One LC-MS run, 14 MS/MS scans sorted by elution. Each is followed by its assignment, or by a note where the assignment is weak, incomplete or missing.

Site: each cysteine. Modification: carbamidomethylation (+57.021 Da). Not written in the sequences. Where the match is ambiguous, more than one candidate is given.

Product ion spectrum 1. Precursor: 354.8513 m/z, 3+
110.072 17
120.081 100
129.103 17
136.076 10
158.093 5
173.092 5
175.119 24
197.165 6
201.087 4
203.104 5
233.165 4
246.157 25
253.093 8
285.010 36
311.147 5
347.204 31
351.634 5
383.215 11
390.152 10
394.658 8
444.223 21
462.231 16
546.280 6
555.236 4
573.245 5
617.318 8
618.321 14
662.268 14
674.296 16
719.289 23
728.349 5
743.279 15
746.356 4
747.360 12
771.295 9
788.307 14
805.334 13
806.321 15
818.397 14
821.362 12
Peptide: KIFTECHK
Assignment confidence: fairly high, 90%
Cleavages seen: 3 of 7 | Protein match: Queuine tRNA-ribosyltransferase (tgt, A0A0B7GVY5) | Residues: 5-12
Annotated peaks:
120.08 imm F
110.07 imm H
129.10 y1-H2O+
674.30 y5+
821.36 y6+
573.25 y4+
555.24 y4-H2O+
Probably mixed in: DHHSQGGSFDTAR (4+), giving y1+ 175.12, y2+ 246.16, b2+ 253.09, y3+ 347.20, b3+ 390.15, y4+ 462.23, b6+ 662.27, b7+ 719.29, b8+ 806.32

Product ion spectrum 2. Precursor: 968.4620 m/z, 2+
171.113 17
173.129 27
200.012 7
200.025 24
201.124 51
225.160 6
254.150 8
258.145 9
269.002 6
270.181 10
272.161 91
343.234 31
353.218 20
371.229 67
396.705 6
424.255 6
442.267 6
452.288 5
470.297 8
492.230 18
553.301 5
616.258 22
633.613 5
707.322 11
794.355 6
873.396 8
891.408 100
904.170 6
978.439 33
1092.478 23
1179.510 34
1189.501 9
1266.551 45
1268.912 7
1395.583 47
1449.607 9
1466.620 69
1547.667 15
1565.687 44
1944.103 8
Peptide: TVAVVAESSNSPSSQTDEK
Assignment confidence: high, 99%
Cleavages seen: 13 of 18 | Protein match: HD domain protein (FUT82_09355, A0A0B7GXJ2) | Residues: 64-82
Annotated peaks:
891.41 y8+
272.16 b3+
1466.62 y14+
371.23 b4+
201.12 b2+
1395.58 y13+
1266.55 y12+
1565.69 y15+
1179.51 y11+
978.44 y9+
343.23 a4+
173.13 a2+
1092.48 y10+
616.26 internal PSSQTD
353.22 b4-H2O+
492.23 y4+
171.11 internal VA
1547.67 y15-H2O+
707.32 y6+
270.18 internal VAV
258.15 y2-H2O+
1449.61 y14-NH3+
873.40 y8-H2O+
254.15 b3-H2O+
470.30 b5+
794.36 y7+
452.29 b5-H2O+

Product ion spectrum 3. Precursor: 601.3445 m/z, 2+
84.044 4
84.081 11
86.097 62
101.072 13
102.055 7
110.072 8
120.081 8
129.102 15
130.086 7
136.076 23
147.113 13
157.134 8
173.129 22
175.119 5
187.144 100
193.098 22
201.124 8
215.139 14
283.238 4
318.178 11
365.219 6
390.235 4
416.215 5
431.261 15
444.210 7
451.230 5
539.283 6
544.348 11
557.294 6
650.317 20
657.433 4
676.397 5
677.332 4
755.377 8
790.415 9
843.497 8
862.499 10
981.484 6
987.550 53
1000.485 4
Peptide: TIGSGEILLGNK
Assignment confidence: high, 99%
Cleavages seen: 8 of 11 | Protein match: Ribose/galactose/methyl galactoside import ATP-binding protein (mglA, A0A0B7GQP1) | Residues: 306-317
Annotated peaks:
187.14 a2+
86.10 imm L/I
987.55 y10+
431.26 y4+
129.10 y1-H2O+
215.14 b2+
147.11 y1+
544.35 y5+
84.08 imm K-NH3
318.18 y3+
843.50 y8+
102.06 imm E
130.09 y1-NH3+
416.22 b5+
84.04 imm E-H2O
657.43 y6+

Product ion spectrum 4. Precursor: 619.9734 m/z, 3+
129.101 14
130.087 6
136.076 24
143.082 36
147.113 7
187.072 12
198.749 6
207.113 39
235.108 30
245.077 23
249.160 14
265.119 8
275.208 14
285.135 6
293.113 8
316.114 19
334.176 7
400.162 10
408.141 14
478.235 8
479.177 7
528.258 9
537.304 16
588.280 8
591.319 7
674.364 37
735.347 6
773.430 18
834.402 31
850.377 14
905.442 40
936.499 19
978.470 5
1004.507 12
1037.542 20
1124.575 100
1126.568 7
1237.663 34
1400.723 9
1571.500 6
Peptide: AAADEYISTYVHFDKK
Assignment confidence: high, 99%
Cleavages seen: 11 of 15 | Protein match: Elongation factor Ts (tsf, A0A0B7GS02) | Residues: 136-151
Annotated peaks:
1124.58 y9+
674.36 y5+
143.08 b2+
1237.66 y10+
136.08 imm Y
245.08 internal DE
1037.54 y8+
316.11 internal ADE
936.50 y7+
773.43 y6+
537.30 y4+
129.10 y1-H2O+
275.21 y2+
408.14 internal DEY
187.07 internal AD
400.16 internal HFD
528.26 internal HFDK
1400.72 y11+
265.12 internal TY
293.11 internal EY
479.18 internal ADEY
147.11 y1+
285.14 internal HF
130.09 y1-NH3+

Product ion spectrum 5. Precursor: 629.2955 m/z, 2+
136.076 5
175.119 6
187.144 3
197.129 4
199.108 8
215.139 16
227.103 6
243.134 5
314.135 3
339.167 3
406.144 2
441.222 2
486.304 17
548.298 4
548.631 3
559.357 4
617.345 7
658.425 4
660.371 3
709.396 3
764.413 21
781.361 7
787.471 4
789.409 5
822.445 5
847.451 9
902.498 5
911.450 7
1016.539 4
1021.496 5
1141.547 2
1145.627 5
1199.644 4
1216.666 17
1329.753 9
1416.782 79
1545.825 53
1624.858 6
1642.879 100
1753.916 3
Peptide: MSQM(+15.99)FMPTLR
Assignment confidence: fairly high, 90%
Cleavages seen: 5 of 9 | Protein match: Proline--tRNA ligase (proS, A0A0B7H3D2) | Residues: 3-12
Annotated peaks:
764.41 y6+
486.30 y4+
847.45 y7-CH4SO+
617.35 y5+
911.45 y7+
175.12 y1+
1021.50 y8-H2O+
Probably mixed in: LEPESIASRDEVGILTR (3+), giving b2+ 243.13, y5+ 559.36, y6+ 658.43, y7+ 787.47, y8+ 902.50, y10+ 1145.63, y11+ 1216.67, y12+ 1329.75, y13+ 1416.78, y14+ 1545.83, y15+ 1642.88

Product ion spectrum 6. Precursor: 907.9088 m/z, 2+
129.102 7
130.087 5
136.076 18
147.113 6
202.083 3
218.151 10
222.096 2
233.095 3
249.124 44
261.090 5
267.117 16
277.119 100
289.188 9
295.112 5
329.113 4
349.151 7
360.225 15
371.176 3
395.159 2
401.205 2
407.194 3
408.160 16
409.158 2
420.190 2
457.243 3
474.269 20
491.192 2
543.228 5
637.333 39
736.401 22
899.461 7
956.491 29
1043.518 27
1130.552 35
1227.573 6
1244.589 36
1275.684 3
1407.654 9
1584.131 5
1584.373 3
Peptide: FEMYNSSGYVYNAAAK
Assignment confidence: high, 99%
Cleavages seen: 14 of 15 | Protein match: Uncharacterized protein (FUT82_00250, A0A0B7H3D7) | Residues: 568-583
Annotated peaks:
277.12 b2+
249.12 a2+
637.33 y6+
1244.59 y12+
1130.55 y11+
956.49 y9+
1043.52 y10+
736.40 y7+
474.27 y5+
136.08 imm Y
408.16 b3+
267.12 internal MY-CO
360.23 y4+
218.15 y2+
289.19 y3+
1407.65 y13+
129.10 y1-H2O+
349.15 internal YNA
899.46 y8+
147.11 y1+
1227.57 y12-NH3+
261.09 internal EM
295.11 internal MY
130.09 y1-NH3+
407.19 internal SGYV
233.10 internal EM-CO
202.08 internal NS
457.24 y5-NH3+
395.16 internal SSGY
420.19 internal YNAA
409.16 internal MYN

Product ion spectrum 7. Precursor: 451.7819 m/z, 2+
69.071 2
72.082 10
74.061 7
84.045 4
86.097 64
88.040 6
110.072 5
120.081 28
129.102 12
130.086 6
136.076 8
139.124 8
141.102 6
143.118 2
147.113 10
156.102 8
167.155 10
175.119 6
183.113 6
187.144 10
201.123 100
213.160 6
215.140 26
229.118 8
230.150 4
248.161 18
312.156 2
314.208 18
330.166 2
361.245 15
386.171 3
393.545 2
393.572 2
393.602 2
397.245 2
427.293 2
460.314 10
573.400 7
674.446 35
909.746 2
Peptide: DITLVLTK
Assignment confidence: high, 99%
Cleavages seen: 6 of 7
Annotated peaks:
201.12 a2+
86.10 imm L/I
674.45 y6+
215.14 internal IT
314.21 internal TLV
248.16 y2+
361.25 y3+
129.10 y1-H2O+
72.08 imm V
460.31 y4+
187.14 internal IT-CO
147.11 y1+
229.12 b2+
74.06 imm T
573.40 y5+
130.09 y1-NH3+
213.16 internal LV
88.04 a1+
230.15 y2-H2O+
427.29 internal ITLV
312.16 b3-H2O+
330.17 b3+

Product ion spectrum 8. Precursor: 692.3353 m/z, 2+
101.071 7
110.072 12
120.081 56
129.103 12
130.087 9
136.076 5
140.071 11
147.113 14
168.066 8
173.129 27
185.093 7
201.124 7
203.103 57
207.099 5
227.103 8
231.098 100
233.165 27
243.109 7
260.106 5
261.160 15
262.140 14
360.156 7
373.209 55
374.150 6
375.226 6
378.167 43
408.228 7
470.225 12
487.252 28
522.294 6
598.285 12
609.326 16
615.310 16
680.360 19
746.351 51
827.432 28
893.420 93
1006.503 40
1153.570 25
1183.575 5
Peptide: TEFLFMQNPEK
Assignment confidence: high, 99%
Cleavages seen: 8 of 10 | Protein match: Phosphoenolpyruvate-protein phosphotransferase (ptsI, A0A0B7GSZ7) | Residues: 298-308
Annotated peaks:
231.10 b2+
893.42 y7+
203.10 a2+
120.08 imm F
373.21 y3+
746.35 y6+
378.17 b3+
1006.50 y8+
487.25 y4+
233.17 internal FL-CO
1153.57 y9+
615.31 y5+
261.16 internal FL
147.11 y1+
598.29 y5-NH3+
470.23 y4-NH3+
129.10 y1-H2O+
130.09 y1-NH3+
227.10 internal PE
101.07 imm Q
243.11 internal QN
408.23 internal FLF
360.16 b3-H2O+
374.15 internal MQN
260.11 internal MQ
Probably mixed in: SLNNQFASFIDK (2+), giving b2+ 201.12, y2+ 262.14, y3+ 375.23, y4+ 522.29, y5+ 609.33, y6+ 680.36, y7+ 827.43, y10+ 1183.58

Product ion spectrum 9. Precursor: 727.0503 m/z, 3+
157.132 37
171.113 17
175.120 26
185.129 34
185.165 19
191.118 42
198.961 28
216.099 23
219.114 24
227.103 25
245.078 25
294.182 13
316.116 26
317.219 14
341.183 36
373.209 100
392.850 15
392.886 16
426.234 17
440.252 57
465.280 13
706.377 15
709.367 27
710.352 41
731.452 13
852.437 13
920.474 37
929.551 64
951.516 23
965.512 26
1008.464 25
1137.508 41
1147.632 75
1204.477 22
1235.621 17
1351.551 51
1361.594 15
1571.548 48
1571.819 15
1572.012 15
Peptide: (-17.03)-QEKPVQAEDELPTQVLMIK
Assignment confidence: low, 60%
Close rivals: other (low, 40%)
Annotated peaks:
929.55 y8+
1137.51 b10+
341.18 a3+
1008.46 b9+
465.28 y8++
731.45 y6+

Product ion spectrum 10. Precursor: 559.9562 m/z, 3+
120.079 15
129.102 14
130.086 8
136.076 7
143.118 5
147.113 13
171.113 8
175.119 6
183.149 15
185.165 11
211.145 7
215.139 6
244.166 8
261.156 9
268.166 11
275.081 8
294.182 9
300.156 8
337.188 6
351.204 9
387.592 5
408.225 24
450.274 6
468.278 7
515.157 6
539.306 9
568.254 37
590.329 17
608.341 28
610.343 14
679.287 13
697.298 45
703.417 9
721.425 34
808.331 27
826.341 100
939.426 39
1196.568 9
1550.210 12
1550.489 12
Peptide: IGTPIGSLIEECGGFK
Assignment confidence: high, 99%
Cleavages seen: 10 of 15 | Protein match: Nitrogen fixation protein (FUT82_15470, A0A0B7GZ60) | Residues: 292-307
Annotated peaks:
826.34 y7+
697.30 y6+
939.43 y8+
568.25 y5+
721.43 b8-H2O+
608.34 b7-H2O+
808.33 y7-H2O+
408.23 y4+
183.15 internal PI-CO
120.08 imm F
129.10 y1-H2O+
147.11 y1+
679.29 y6-H2O+
268.17 internal PIG
351.20 y3+
1196.57 y11+
294.18 y2+
171.11 b2+
275.08 internal CGG
244.17 a3+
130.09 y1-NH3+
211.15 internal PI
143.12 a2+

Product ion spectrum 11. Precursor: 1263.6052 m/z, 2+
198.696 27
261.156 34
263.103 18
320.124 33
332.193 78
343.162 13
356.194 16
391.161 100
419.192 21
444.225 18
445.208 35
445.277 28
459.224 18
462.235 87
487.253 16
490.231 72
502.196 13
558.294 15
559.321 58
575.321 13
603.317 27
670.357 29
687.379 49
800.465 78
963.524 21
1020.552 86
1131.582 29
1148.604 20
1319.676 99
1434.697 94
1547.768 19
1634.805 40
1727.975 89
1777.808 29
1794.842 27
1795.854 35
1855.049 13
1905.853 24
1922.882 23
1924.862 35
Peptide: AGFDVIECSIDGNQGYLQNIANK
Assignment confidence: high, 99%
Cleavages seen: 17 of 22
Annotated peaks:
391.16 b4+
1319.68 y12+
1434.70 y13+
462.24 a5+
1020.55 y9+
332.19 y3+
800.47 y7+
490.23 b5+
559.32 y5+
687.38 y6+
1634.81 y15+
1795.85 y16+ iso1
261.16 y2+
320.12 internal GFD
1131.58 y10-NH3+
1777.81 y16-NH3+
670.36 y6-NH3+
445.28 y4+
1794.84 y16+
603.32 b6+
1905.85 y17-H2O+
419.19 internal GFDV
963.52 y8+
1148.60 y10+
1547.77 y14+
263.10 internal FD
356.19 internal LQN
575.32 a6+

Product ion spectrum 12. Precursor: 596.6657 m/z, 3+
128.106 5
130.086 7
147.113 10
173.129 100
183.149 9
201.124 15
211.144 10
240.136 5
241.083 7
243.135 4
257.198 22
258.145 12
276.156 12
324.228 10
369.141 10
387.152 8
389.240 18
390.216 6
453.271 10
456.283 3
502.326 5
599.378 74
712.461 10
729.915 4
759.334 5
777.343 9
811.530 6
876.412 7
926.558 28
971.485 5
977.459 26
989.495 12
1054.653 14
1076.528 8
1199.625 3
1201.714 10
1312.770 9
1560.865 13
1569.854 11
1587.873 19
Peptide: SLEEQFKDVLPLLEK
Assignment confidence: high, 99%
Cleavages seen: 12 of 14 | Protein match: 1-acyl-sn-glycerol-3-phosphate acyltransferase (FUT82_00990, A0A0B7GYV1) | Residues: 5-19
Annotated peaks:
173.13 a2+
599.38 y5+
926.56 y8+
977.46 b8+
1587.87 y13+
389.24 y3+
201.12 b2+
1054.65 y9+
276.16 y2+
258.15 y2-H2O+
1569.85 y13-H2O+
211.14 internal LP
369.14 internal EEQ-H2O
147.11 y1+
453.27 internal PLLE
712.46 y6+
1201.71 y10+
324.23 internal LPL
183.15 internal LP-CO
1076.53 b9+
387.15 internal EEQ
130.09 y1-NH3+
811.53 y7+
502.33 y4+
243.14 internal LE
729.92 y12++
456.28 internal KDVL

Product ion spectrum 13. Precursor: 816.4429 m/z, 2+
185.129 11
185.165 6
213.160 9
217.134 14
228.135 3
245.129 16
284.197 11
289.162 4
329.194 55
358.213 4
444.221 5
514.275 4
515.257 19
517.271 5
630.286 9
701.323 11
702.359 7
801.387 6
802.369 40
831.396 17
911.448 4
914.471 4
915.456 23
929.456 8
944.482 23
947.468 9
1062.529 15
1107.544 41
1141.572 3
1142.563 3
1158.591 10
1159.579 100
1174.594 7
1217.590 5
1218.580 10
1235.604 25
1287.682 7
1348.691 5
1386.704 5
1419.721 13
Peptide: LVALQYIENAVEGGR
Assignment confidence: high, 99%
Cleavages seen: 9 of 14 | Protein match: HEAT repeat domain-containing protein (FUT82_09015, A0A0B7GSG4) | Residues: 68-82
Annotated peaks:
1107.54 y10+
1235.60 y11+
944.48 y9+
831.40 y8+
1419.72 y13+
284.20 b3+
1218.58 y11-NH3+
213.16 b2+
702.36 y7+
185.17 a2+
1348.69 y12+
1217.59 y11-H2O+
517.27 y5+
289.16 y3+

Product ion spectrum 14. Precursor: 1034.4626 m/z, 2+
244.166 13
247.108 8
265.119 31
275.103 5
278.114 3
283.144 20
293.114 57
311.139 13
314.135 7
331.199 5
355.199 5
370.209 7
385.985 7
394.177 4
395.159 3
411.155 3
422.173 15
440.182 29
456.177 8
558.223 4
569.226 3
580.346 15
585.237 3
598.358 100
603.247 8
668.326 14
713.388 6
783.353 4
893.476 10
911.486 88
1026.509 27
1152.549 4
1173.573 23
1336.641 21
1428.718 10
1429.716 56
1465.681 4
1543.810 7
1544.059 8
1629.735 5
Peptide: EYFYEYFDPTDPLGSPK
Assignment confidence: high, 99%
Cleavages seen: 11 of 16 | Protein match: Selenium-dependent molybdenum hydroxylase 1 (xdh, A0A0B7GUE1) | Residues: 691-707
Annotated peaks:
598.36 y6+
911.49 y9+
293.11 b2+
265.12 a2+
440.18 b3+
1026.51 y10+
1173.57 y11+
1336.64 y12+
283.14 internal YF-CO
422.17 b3-H2O+
580.35 y6-H2O+
311.14 internal YF
244.17 y2+
893.48 y9-H2O+
603.25 b4+
456.18 internal YEY
314.14 internal DPT
370.21 y4-H2O+
713.39 y7+
275.10 b2-H2O+
355.20 internal PLGS
331.20 y3+
1465.68 y13+
585.24 b4-H2O+

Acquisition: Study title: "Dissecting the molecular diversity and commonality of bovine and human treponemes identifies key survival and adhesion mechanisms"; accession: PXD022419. Sample conditions: organism: Treponema phagedenis; material: cell pellet. The sample was digested using trypsin. MS instrument: Q Exactive.